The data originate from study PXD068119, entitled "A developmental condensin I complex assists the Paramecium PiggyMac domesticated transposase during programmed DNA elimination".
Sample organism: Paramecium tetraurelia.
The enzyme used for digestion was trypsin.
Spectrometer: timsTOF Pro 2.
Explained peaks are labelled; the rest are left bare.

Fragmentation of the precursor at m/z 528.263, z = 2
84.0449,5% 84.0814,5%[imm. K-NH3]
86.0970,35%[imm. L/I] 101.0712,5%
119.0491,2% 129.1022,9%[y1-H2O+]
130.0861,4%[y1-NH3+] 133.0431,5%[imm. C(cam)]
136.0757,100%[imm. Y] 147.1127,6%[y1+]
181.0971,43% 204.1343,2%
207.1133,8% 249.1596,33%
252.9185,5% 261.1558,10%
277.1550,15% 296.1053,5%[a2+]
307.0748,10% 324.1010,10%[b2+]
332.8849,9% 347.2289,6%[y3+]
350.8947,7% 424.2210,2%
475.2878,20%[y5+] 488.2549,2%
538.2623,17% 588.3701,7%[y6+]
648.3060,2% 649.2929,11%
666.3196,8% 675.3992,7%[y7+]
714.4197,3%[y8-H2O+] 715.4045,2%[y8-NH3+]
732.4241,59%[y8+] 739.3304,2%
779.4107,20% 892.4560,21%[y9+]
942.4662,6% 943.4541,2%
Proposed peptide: YC(+57.02)GSIGASLK, secure
Mods: carbamidomethylation on C2; Molecular formula: C45H74N12O15S; Calculated mass: 1054.5117 Da; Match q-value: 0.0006; Stretches of unproven order: G6-A7, S8-L9